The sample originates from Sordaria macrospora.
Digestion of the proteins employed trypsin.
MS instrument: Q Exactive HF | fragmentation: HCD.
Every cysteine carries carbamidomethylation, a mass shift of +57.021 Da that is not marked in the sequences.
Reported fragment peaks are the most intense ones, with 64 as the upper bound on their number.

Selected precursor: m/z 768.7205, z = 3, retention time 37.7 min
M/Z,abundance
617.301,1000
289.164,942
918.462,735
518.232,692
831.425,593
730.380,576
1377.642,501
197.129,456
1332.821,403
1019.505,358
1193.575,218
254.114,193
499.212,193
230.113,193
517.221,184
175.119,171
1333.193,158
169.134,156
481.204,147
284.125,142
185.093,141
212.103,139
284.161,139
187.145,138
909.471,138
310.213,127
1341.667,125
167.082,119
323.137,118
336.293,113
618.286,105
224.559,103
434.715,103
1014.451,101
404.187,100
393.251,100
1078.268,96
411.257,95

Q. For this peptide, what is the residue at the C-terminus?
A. R (arginine).

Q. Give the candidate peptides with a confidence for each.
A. EATQSPVLTPSSSTSTLVNDNR (99%)

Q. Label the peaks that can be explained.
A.
internal SP-H2O: 167.082
internal PV-CO: 169.134
y1: 175.119
internal SP: 185.093
internal PV: 197.129
internal TQ-H2O: 212.103
internal TQ: 230.113
b3-H2O: 284.125
internal SPV: 284.161
y2: 289.164
internal PVL: 310.213
y3: 404.187
internal PVLT: 411.257
b5-H2O: 499.212
b5: 517.221
y4: 518.232
y5: 617.301
y6: 730.380
y7: 831.425
b9-H2O: 909.471
y8: 918.462
y9: 1019.505
y11: 1193.575
y13: 1377.642

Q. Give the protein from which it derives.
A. Serine/threonine-protein phosphatase 2A 56 kDa regulatory subunit (SMACR_02633, A0A8S9A3A6), residues 39 to 60.

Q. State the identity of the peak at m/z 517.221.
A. You are looking at b5 at m/z 517.221, which corresponds to the first 5 residues (EATQS), charge 1+.

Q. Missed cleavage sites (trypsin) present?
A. No.

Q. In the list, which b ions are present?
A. b5.